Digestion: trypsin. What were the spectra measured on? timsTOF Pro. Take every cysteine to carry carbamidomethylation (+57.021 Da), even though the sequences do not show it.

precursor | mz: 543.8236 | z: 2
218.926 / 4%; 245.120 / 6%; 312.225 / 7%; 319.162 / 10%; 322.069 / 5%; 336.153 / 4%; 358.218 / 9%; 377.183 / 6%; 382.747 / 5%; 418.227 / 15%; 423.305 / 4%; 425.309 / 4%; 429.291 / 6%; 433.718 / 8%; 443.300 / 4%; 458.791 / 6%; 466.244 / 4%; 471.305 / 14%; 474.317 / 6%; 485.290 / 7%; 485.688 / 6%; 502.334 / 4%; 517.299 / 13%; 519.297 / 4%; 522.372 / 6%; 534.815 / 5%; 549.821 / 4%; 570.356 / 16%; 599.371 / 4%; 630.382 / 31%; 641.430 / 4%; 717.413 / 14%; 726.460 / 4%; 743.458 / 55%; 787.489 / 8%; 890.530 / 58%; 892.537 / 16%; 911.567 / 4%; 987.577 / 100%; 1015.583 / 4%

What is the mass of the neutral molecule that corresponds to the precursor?
1085.633 Da, calculated as (m/z − 1.00728) × 2.

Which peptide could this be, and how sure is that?
VPFLLVVGDK
Estimated probability: 0.99

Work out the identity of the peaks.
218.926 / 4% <n/a>; 245.120 / 6% <n/a>; 312.225 / 7% <int LVV>; 319.162 / 10% <y3>; 322.069 / 5% <n/a>; 336.153 / 4% <n/a>; 358.218 / 9% <n/a>; 377.183 / 6% <n/a>; 382.747 / 5% <n/a>; 418.227 / 15% <y4>; 423.305 / 4% <n/a>; 425.309 / 4% <int LLVV>; 429.291 / 6% <n/a>; 433.718 / 8% <n/a>; 443.300 / 4% <n/a>; 458.791 / 6% <n/a>; 466.244 / 4% <n/a>; 471.305 / 14% <n/a>; 474.317 / 6% <n/a>; 485.290 / 7% <y9-H2O^2>; 485.688 / 6% <n/a>; 502.334 / 4% <n/a>; 517.299 / 13% <y5>; 519.297 / 4% <n/a>; 522.372 / 6% <n/a>; 534.815 / 5% <parent-H2O^2>; 549.821 / 4% <n/a>; 570.356 / 16% <b5>; 599.371 / 4% <n/a>; 630.382 / 31% <y6>; 641.430 / 4% <n/a>; 717.413 / 14% <n/a>; 726.460 / 4% <n/a>; 743.458 / 55% <y7>; 787.489 / 8% <n/a>; 890.530 / 58% <y8>; 892.537 / 16% <n/a>; 911.567 / 4% <n/a>; 987.577 / 100% <y9>; 1015.583 / 4% <n/a>

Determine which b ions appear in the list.
b5.